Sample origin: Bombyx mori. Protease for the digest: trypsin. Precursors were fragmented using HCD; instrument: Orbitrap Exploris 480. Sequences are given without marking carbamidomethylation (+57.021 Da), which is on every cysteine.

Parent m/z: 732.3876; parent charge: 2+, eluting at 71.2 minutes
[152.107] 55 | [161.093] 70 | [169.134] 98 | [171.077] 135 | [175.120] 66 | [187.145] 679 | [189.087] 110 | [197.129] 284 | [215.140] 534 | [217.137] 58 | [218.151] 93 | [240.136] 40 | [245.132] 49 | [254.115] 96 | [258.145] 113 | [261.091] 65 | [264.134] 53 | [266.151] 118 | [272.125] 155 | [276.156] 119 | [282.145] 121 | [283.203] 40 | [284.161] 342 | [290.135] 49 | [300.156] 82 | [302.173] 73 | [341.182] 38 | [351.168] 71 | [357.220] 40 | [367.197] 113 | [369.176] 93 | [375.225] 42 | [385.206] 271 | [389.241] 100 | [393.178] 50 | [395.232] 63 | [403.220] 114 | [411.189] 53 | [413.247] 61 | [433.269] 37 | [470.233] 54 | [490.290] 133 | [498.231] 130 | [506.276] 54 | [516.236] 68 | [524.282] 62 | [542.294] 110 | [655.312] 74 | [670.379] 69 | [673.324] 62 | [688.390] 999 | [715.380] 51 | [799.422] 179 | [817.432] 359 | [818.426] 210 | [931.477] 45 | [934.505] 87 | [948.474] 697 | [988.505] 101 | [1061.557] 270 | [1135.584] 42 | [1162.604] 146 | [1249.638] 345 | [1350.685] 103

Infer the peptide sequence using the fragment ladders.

At charge 2+, a precursor m/z of 732.3876 gives a neutral mass of 1462.761 Da.

Here is the y series, read from the C-terminus and starting from water plus a proton (19.018):
y2 276.156: +257.138 = a gap (could be E + K, or R + T, in either order)
y3 389.241: +113.085 = L/I
y4 490.290: +101.049 = T
y6 688.390: +198.100 = a gap (could be P + T, in either order)
y7 817.432: +129.042 = E
y8 948.474: +131.042 = M
y9 1061.557: +113.083 = L/I
y10 1162.604: +101.047 = T
y11 1249.638: +87.034 = S
y12 1350.685: +101.047 = T
Going from the last y ion to the whole peptide (MH+): 113.08 = L/I

The b-ion series, read from the N-terminus, with a start of 1.007 (one proton):
b2 215.140: +214.133 = a gap (could be L/I + T, in either order)
b3 302.173: +87.033 = S
b4 403.220: +101.047 = T

What the steps support is LTSTLME(198.100 Da)TL(257.138 Da); they leave the rest open. Each L may be isoleucine.

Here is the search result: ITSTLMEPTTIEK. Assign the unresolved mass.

The gap of 198.100 is PT, calculated 198.100.
The gap of 257.138 is EK, calculated 257.138.
Calculated mass 1462.759 Da; observed 1462.761 Da.

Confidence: almost certain
Fragment assignments:
y6: 688.390
y8: 948.474
a2: 187.145
b2: 215.140
y7: 817.432
y11: 1249.638
b3-H2O: 284.161
b2-H2O: 197.129
b4-H2O: 385.206
y9: 1061.557
y7-H2O: 799.422
internal TST-H2O: 272.125
y10: 1162.604
internal TS-H2O: 171.077
y4: 490.290
internal PTT-H2O: 282.145
y2: 276.156
b4: 403.220
y2-H2O: 258.145
internal TS: 189.087
y12: 1350.685
y3: 389.241
internal PTT: 300.156
b3: 302.173
internal TS-CO: 161.093
y6-H2O: 670.379
internal ME: 261.091
internal LM-CO: 217.137
internal TST: 290.135
internal LM: 245.132
a4: 375.225